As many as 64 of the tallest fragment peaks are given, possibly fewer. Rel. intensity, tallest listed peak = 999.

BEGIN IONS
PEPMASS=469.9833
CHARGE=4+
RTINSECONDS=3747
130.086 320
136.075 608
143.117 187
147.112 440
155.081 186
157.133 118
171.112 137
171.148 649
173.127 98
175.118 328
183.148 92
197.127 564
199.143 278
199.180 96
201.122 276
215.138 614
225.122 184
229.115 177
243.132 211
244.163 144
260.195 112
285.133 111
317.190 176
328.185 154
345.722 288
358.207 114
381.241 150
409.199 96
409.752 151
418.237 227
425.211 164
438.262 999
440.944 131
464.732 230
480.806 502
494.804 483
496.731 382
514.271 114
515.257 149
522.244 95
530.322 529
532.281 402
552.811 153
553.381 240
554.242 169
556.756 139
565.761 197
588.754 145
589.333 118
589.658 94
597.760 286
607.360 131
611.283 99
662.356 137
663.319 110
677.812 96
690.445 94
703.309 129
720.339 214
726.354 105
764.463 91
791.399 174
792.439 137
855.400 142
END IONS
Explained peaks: 130.086: y1-NH3; 147.112: y1; 171.148: a2; 199.143: b2; 328.185: b3; 464.732: y7-CH4SO²⁺; 496.731: y7²⁺; 522.244: y8-CH4SO²⁺; 554.242: y8²⁺; 565.761: y9-CH4SO²⁺; 588.754: y9-H2O²⁺; 597.760: y9²⁺; 662.356: y5-CH4SO; 726.354: y5; 791.399: y6-CH4SO; 855.400: y6
Proposed peptide: VVELEISDHEM[+15.9949]ERFK (firm)
Modified residues: oxidation on M11
Backbone bonds with an ion: 8 of 14
Apparently also in the isolation window: RVAIIHAGGLAPGMNTAAR (4+, m/z 469.76): 175.118: y1; 317.190: y3; 418.237: y4; 532.281: y5; 553.381: b5; 663.319: y6; 720.339: y7

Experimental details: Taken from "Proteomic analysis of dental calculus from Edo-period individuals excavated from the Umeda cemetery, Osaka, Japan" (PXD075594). Calculus (<10 mg) decalcified with EDTA (Tryps-IN protocol); EDTA supernatant and washed pellet fractions digested with trypsin and Lys-C, C18 StageTip cleanup; LC-MS/MS on Orbitrap Q Exactive Plus. The digesting enzyme was trypsin. Mass spectrometer: Q Exactive Plus. Fragmentation method: HCD.